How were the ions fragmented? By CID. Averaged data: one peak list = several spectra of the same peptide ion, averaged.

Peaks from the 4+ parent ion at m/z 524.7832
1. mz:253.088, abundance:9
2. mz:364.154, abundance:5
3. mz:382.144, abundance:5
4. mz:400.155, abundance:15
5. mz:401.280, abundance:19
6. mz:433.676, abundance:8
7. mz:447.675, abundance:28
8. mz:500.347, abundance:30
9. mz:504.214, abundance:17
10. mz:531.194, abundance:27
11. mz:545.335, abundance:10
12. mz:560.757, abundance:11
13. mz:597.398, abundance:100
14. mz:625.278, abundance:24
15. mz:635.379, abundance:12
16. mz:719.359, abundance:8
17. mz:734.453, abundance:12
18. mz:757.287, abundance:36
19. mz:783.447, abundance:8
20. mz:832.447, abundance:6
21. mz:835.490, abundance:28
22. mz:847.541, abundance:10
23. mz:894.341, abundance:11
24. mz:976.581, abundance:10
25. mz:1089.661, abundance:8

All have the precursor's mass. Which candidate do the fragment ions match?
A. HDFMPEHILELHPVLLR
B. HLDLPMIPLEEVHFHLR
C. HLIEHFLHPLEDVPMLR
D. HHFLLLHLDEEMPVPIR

A - HDFMPEHILELHPVLLR. Matching b and y ions: 18 for A, 0 for B, 0 for C and 0 for D.

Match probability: 0.99
Matched peaks: 253.088 b2 | 364.154 int PEH | 382.144 b3-18 | 400.155 b3 | 401.280 y3 | 447.675 b7^2 | 500.347 y4 | 504.214 b8^2 | 531.194 b4 | 545.335 y9^2 | 560.757 b9^2 | 597.398 y5 | 625.278 b10^2 | 719.359 int PEHILE | 734.453 y6 | 757.287 b6 | 783.447 y13^2 | 847.541 y7 | 894.341 b7 | 976.581 y8 | 1089.661 y9